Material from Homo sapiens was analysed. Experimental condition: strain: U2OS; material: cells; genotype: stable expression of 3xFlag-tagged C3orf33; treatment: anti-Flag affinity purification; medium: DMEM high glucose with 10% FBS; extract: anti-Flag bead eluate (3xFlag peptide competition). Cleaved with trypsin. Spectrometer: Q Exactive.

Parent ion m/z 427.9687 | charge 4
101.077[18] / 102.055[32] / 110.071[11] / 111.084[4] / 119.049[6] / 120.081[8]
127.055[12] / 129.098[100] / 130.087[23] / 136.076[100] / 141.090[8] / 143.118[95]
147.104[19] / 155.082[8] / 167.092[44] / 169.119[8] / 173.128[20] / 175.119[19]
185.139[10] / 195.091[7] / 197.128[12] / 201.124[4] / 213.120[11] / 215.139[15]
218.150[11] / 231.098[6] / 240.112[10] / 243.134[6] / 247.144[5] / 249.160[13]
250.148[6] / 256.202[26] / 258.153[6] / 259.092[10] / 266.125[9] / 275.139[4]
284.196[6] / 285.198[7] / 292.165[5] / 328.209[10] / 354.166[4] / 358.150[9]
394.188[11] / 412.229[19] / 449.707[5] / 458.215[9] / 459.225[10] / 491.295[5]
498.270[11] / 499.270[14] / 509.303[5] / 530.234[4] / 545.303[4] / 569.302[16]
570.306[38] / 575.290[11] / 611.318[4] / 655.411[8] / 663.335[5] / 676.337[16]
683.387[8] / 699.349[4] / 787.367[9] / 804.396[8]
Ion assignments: 102.055 [imm. E]; 110.071 [imm. H]; 130.087 [y1-NH3]; 136.076 [imm. Y]; 201.124 [y2-NH3]; 218.150 [y2]; 249.160 [a2]; 394.188 [y6-NH3²⁺]; 412.229 [y3]; 458.215 [y7-H2O²⁺]; 530.234 [internal TYH(cam)A]; 575.290 [y4]; 663.335 [b5]; 676.337 [y5]; 787.367 [y6-NH3]; 804.396 [y6]
Best hit: LYKEELEQTYH(cam)AK [high, 90%]
Precursor mass error: -0.6 ppm | Matched intensity: 30% | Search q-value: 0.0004 | Source protein: Lamin-B1 (LMNB1, P20700) | Location: 259-271 | Organism: Homo sapiens | Observed mass: 1707.846 Da